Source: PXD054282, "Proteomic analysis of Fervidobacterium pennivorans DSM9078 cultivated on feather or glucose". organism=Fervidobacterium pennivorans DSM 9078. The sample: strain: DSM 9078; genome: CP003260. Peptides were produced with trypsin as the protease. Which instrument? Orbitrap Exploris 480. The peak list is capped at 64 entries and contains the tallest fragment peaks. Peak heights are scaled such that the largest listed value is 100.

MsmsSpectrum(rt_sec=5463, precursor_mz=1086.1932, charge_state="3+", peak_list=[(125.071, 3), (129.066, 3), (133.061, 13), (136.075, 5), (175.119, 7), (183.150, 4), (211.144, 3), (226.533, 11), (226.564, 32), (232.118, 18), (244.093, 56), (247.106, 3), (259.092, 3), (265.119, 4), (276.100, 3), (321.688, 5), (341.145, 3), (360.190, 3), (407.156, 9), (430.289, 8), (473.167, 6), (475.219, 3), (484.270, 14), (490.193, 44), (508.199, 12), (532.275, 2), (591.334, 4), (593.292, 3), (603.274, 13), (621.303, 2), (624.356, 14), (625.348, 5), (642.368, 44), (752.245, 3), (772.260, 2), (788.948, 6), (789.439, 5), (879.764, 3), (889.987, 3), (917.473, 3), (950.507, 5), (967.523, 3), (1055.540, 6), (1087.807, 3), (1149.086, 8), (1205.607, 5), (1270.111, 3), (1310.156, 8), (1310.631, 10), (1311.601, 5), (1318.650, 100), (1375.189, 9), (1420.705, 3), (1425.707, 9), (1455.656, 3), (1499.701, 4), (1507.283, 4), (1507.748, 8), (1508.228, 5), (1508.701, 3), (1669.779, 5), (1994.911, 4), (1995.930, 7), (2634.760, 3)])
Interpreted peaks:
  136.075 imm. Y
  175.119 y1
  183.150 internal IP-CO
  211.144 internal IP
  244.093 b2
  247.106 internal YT-H2O
  265.119 internal YT
  321.688 y5²⁺
  341.145 internal PEN
  407.156 b3
  430.289 y3
  484.270 y8²⁺
  490.193 b4-H2O
  508.199 b4
  591.334 y10²⁺
  603.274 b5-H2O
  624.356 y5-H2O
  642.368 y5
  788.948 y14²⁺
  950.507 y8-NH3
  967.523 y8
  1055.540 y19²⁺
  1205.607 y21²⁺
  1270.111 y22²⁺
  1318.650 y23²⁺
  1375.189 y24²⁺
  1425.707 y25²⁺
ID: DQYTIPENWSNMSNPAQVTIPIDPDRVR (90%)
Modifications: none
Theoretical neutral mass: 3255.5619 Da
Mass error: -1.3 ppm
Backbone bonds with an ion: 13 of 27
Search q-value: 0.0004
Protein match: GLUG motif-containing protein (Ferpe_1998, H9UEV3)
Order not fixed by the main ion series: D1-Q2, N8-W9, S10-N14, P15-V18, T19-I20, P21-D23, P24-D25, R26-V27